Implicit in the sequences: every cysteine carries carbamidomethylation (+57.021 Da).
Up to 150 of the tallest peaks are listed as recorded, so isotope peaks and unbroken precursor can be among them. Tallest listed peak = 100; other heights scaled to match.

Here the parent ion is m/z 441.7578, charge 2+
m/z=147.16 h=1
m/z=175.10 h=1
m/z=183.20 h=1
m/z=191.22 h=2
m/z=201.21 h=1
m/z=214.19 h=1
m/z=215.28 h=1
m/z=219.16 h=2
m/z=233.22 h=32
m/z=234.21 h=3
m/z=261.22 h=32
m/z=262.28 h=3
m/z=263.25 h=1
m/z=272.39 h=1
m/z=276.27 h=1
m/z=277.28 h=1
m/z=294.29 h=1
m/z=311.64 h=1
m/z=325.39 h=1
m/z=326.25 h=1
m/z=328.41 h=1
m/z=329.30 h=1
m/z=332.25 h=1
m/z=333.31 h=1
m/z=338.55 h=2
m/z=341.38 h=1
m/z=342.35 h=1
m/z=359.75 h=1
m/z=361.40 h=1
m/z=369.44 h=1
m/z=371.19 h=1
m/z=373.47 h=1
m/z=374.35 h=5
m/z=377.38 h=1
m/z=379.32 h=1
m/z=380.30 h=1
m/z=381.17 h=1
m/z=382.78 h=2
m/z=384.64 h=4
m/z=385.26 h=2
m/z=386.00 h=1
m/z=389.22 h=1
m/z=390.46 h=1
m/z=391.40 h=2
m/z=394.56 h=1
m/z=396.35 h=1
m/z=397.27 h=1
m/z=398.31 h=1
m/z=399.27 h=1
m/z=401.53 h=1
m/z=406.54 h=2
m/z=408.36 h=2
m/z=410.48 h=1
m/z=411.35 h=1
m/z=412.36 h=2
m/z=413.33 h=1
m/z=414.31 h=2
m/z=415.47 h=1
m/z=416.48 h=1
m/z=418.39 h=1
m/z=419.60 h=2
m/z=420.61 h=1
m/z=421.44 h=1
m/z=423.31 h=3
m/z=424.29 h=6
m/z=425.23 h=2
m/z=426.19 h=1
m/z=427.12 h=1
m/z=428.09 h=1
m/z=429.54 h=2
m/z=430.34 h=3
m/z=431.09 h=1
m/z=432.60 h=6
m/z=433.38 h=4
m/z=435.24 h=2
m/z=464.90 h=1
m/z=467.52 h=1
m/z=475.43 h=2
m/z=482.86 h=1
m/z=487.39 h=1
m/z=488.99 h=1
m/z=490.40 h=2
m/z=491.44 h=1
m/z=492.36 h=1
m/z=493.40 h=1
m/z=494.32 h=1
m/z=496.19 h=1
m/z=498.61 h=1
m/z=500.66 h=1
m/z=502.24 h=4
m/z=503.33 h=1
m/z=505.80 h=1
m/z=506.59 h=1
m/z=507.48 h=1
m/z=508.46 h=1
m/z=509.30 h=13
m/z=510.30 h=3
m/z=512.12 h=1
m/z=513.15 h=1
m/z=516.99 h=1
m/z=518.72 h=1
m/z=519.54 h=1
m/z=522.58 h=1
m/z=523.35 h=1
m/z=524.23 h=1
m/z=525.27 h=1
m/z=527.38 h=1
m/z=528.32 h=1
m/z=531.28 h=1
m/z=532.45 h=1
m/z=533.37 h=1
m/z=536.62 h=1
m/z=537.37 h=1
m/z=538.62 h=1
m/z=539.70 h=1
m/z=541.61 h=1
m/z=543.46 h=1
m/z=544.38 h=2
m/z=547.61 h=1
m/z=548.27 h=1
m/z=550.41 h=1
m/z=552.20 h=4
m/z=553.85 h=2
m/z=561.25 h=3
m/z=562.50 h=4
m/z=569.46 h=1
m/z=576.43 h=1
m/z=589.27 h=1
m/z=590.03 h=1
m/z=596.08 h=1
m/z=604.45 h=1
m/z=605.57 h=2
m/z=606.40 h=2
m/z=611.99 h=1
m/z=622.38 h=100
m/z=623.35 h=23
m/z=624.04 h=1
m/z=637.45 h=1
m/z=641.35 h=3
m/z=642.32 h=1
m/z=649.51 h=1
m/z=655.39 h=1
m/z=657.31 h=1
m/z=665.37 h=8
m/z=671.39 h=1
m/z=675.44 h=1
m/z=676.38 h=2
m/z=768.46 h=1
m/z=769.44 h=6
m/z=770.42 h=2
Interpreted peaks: 509.30: y4+; 622.38: y5+ +I; 769.44: y6+ +F; 261.22: b2+ +LF; 374.35: b3+ +I; 233.22: a2+; 510.30: y4+ isotope; 623.35: y5+ isotope; 770.42: y6+ isotope
Top candidate: LFITNFK [0.70]; else another sequence or form [0.30]
Observed mass: 881.501 Da

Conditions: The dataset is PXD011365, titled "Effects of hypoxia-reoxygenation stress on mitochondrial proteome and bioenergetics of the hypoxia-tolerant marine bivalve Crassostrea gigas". The material is from Magallana gigas. Recorded for this sample: material: gill mitochondria; extract: phosphoprotein-enriched mitochondrial proteins. Protease for the digest: trypsin. Expect fragment mass errors of up to 0.5 m/z.